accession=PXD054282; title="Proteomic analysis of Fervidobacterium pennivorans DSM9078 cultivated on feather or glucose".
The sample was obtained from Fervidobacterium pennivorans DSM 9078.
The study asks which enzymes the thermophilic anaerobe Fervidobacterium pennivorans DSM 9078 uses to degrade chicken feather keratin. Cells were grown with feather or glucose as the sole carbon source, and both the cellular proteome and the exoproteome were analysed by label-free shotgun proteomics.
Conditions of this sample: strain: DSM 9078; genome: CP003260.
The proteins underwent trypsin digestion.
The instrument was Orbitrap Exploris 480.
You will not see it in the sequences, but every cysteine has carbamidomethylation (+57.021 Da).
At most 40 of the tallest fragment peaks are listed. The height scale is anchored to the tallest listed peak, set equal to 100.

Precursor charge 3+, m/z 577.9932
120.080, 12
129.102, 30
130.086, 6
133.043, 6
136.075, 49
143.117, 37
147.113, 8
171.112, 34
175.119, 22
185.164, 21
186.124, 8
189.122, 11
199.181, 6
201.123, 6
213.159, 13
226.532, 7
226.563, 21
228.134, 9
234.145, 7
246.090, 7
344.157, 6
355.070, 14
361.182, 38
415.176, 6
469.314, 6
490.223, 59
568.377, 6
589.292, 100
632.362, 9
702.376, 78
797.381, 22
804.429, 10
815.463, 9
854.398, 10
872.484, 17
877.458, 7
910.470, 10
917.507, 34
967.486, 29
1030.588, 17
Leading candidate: INKLVEYGIIVEGER, secure
Molecular formula: C78H130N20O24; Mass error: +0.6 ppm; Share of listed intensity explained: 69%; From protein: ATP-dependent zinc metalloprotease FtsH (ftsH, H9UAJ7); Protein positions: 87-101; Species: Fervidobacterium pennivorans; Stretches of unproven order: I1-N2, K3-L4, E6-Y7, G13-E14
Fragment ions: 175.12 (y1) | 361.18 (y3) | 490.22 (y4) | 589.29 (y5) | 702.38 (y6) | 815.46 (y7) | 872.48 (y8) | 228.13 (b2) | 469.31 (b4) | 568.38 (b5) | 917.51 (b8) | 1030.59 (b9) | 344.16 (y3-NH3) | 143.12 (GI-CO internal) | 171.11 (GI internal) | 185.16 (LV-CO internal) | 213.16 (LV internal) | 136.08 (imm. Y)